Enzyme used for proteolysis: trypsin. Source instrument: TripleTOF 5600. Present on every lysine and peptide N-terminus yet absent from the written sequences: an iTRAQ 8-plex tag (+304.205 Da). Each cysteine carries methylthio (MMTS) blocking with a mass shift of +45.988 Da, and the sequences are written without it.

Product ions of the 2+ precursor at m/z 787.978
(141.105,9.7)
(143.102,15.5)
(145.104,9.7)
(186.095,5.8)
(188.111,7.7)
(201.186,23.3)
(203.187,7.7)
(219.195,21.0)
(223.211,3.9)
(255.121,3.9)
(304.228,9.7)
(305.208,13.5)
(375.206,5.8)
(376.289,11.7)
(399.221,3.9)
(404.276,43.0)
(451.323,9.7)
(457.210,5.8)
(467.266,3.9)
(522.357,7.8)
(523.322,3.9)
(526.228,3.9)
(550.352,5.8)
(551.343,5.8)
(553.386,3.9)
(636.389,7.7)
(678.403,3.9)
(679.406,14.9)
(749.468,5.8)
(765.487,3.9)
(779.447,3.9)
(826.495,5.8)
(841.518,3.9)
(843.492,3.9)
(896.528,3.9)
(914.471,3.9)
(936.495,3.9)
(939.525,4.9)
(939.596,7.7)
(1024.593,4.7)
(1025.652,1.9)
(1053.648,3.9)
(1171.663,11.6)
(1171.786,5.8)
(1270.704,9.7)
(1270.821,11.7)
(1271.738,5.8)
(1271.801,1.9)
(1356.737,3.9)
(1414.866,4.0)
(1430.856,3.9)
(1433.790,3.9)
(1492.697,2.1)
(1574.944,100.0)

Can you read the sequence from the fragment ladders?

A precursor at m/z 787.978 with charge 2+ means a neutral mass of 1573.941 Da.

y series read C-terminus first; origin at water plus a proton (19.018):
y1 451.323: +432.305 = K(+304.21)
y2 522.357: +71.034 = A
y3 636.389: +114.032 = N
y4 749.468: +113.079 = L/I
y5 896.528: +147.060 = F
y6 1024.593: +128.065 = Q
y7 1171.663: +147.070 = F
Subtracting the last y ion from MH+: 403.29 = V with the terminal +304.21

Beginning at a proton (1.007), read the b ions from the N-terminus:
b1 404.276: +403.269 = V with the terminal +304.21
b2 551.343: +147.067 = F
b3 679.406: +128.063 = Q

With a calculated mass of 1573.944 Da, VFQFLNAK is the matched peptide. The mass differences alone cannot distinguish L from I.

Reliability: 99%
Assigned peaks: whole tag = 305.21; a1 = 376.29; b1 = 404.28; y1 = 451.32; y2 = 522.36; b2 = 551.34; y3 = 636.39; b3 = 679.41; y4 = 749.47; p-NH3²⁺ = 779.45; y5 = 896.53; y6 = 1024.59; y7 = 1171.66